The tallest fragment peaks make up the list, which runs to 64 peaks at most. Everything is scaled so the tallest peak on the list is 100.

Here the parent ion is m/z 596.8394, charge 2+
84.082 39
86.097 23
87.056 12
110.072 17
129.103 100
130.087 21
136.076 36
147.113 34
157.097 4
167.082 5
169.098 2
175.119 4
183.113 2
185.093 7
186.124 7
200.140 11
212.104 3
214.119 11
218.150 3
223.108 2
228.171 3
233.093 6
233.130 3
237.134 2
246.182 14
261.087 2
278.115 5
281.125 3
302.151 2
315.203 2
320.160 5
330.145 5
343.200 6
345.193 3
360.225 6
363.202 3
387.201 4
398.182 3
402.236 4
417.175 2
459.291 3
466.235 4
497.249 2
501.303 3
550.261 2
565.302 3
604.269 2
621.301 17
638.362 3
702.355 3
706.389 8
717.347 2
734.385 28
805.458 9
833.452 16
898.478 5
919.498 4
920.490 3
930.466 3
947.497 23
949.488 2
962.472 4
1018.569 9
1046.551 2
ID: RTEYAIVNVK
Posterior probability: 99%
Modified residues: none
Molecular formula: C53H89N15O16
Theoretical neutral mass: 1191.6612 Da
Matched intensity: 74%
From protein: Large ribosomal subunit protein uL15 (rplO, A0A0K2G9M5)
Species: Nitrospira moscoviensis
Peptide ends: one end was not made by the enzyme
Order taken from the database: R1-E3
Peak assignments: {"imm K-NH3": 84.082, "imm L/I": 86.097, "imm N": 87.056, "y1-H2O": 129.103, "y1-NH3": 130.087, "imm Y": 136.076, "y1": 147.113, "int(VN-CO)": 186.124, "int(VN)": 214.119, "y2-H2O": 228.171, "y2": 246.182, "b5-H2O²⁺": 302.151, "y3-NH3": 343.200, "y3": 360.225, "b3": 387.201, "y4": 459.291, "b4": 550.261, "b5-NH3": 604.269, "b5": 621.301, "a6": 706.389, "b6": 734.385, "a7": 805.458, "b7": 833.452, "a8": 919.498, "b8-NH3": 930.466, "b8": 947.497}

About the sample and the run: The sample is from Nitrospira moscoviensis. Soluble proteins: bead/sonication lysis, TCA precipitation, urea, DTT/IAM, trypsin, high pH RP fractionation (8 fractions). Membranes: French press, ultracentrifugation, DDM solubilisation, LysC/trypsin/chymotrypsin digests, Oasis HLB. Nano-LC DDA on Q Exactive Plus, duplicate injections. Experimental condition: strain: M-1; genome: NZ_CP011801.1; material: cells; medium: NOB mineral salts medium with nitrite; setting: membrane bioreactor, steady state; extract: membrane protein fraction (DDM solubilised). Proteins were digested with trypsin.